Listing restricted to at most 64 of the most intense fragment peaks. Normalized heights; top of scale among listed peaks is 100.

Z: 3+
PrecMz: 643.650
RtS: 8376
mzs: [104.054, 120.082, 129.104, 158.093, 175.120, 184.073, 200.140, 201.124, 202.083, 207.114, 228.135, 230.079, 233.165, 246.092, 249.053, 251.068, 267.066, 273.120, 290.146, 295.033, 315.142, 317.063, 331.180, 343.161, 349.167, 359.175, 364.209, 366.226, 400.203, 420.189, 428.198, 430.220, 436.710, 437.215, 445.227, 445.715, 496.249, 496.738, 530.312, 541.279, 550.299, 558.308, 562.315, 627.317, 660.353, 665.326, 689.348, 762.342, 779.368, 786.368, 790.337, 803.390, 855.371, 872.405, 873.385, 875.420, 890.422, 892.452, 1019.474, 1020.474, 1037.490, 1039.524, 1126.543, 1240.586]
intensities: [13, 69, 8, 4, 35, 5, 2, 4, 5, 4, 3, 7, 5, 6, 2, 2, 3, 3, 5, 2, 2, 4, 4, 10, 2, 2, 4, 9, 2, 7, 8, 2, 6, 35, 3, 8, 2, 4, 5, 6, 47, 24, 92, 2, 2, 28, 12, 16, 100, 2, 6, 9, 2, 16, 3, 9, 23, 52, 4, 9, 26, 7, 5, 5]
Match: KAMNIMNSFINDIFDR (99%)
Modified residues: none | Theoretical neutral mass: 1927.9284 Da | Share of listed intensity explained: 79% | Backbone bonds with an ion: 14 of 15 | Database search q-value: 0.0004 | Residues the ladder does not order: K1-A2
Peak labels: 104.05 is imm. M | 120.08 is imm. F | 158.09 is y1-NH3 | 175.12 is y1 | 184.07 is internal NS-H2O | 200.14 is b2 | 202.08 is internal NS | 228.14 is internal NI | 230.08 is internal ND | 246.09 is internal MN | 273.12 is y2-NH3 | 290.15 is y2 | 331.18 is b3 | 343.16 is internal IND | 359.18 is internal MNI | 420.19 is y3-NH3 | 428.20 is b4-NH3 | 436.71 is b8-H2O++ | 437.22 is y3 | 445.23 is b4 | 445.72 is b8++ | 530.31 is a5 | 541.28 is b5-NH3 | 550.30 is y4 | 558.31 is b5 | 665.33 is y5 | 689.35 is b6 | 762.34 is y6-NH3 | 779.37 is y6 | 786.37 is b7-NH3 | 803.39 is b7 | 872.41 is b8-H2O | 875.42 is y7-NH3 | 890.42 is b8 | 892.45 is y7 | 1019.47 is b9-H2O | 1020.47 is b9-NH3 | 1037.49 is b9 | 1039.52 is y8 | 1240.59 is y10

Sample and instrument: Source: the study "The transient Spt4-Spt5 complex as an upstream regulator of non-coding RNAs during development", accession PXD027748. The material is from Paramecium tetraurelia. Digest: trypsin. Instrument: Q Exactive.